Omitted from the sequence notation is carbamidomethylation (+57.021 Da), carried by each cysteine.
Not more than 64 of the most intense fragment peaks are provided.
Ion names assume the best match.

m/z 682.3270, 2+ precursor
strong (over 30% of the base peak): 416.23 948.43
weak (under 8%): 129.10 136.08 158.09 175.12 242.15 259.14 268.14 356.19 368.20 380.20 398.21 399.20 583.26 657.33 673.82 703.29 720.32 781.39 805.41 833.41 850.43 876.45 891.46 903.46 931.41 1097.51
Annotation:
m/z 175.12: y_1
m/z 416.23: y_4
m/z 781.39: y_7
m/z 268.14: b_2
m/z 583.26: b_4
m/z 720.32: b_5
m/z 833.41: b_6
m/z 948.43: b_7
m/z 158.09: y_1-NH3
m/z 398.21: y_4-H2O
m/z 399.20: y_4-NH3
m/z 703.29: b_5-NH3
m/z 931.41: b_7-NH3
m/z 805.41: a_6
Best match: [Gln->pyro-Glu]-QRWEHIDPSGR
Estimated probability: 99%
Could also be: none
Modified residues: cyclisation to pyroglutamate on the N-terminus | Elemental formula: C59H86N20O18 | Calculated monoisotopic mass: 1362.6429 Da | Mass error: -2.5 ppm | Bonds covered: 6 of 10 | Protein's organism: Homo sapiens

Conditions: Sample source (organism): Homo sapiens. The digest was prepared with trypsin. Dissociation method: HCD.